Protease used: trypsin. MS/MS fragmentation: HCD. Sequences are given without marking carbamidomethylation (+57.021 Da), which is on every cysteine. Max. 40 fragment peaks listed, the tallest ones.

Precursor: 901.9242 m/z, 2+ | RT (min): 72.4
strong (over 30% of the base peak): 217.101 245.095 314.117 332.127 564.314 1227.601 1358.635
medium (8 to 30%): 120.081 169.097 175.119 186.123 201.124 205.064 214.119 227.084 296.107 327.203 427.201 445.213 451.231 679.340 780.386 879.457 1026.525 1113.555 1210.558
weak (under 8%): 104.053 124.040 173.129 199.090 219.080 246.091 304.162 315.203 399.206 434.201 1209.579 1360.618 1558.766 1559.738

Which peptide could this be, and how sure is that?
* [+42.0106]-AMSIMNSFVTDIFER (confidence 99%)

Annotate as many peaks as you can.
imm. M 104.053
imm. F 120.081
internal SI-CO 173.129
y1 175.119
internal SI 201.124
a2 217.101
internal MS 219.080
b2-H2O 227.084
b2 245.095
internal MN 246.091
y2 304.162
b3-H2O 314.117
b3 332.127
b4-H2O 427.201
y3-NH3 434.201
b4 445.213
y3 451.231
y4 564.314
y5 679.340
y6 780.386
y7 879.457
y8 1026.525
y9 1113.555
y10-H2O 1209.579
y10 1227.601
y11 1358.635
y13 1558.766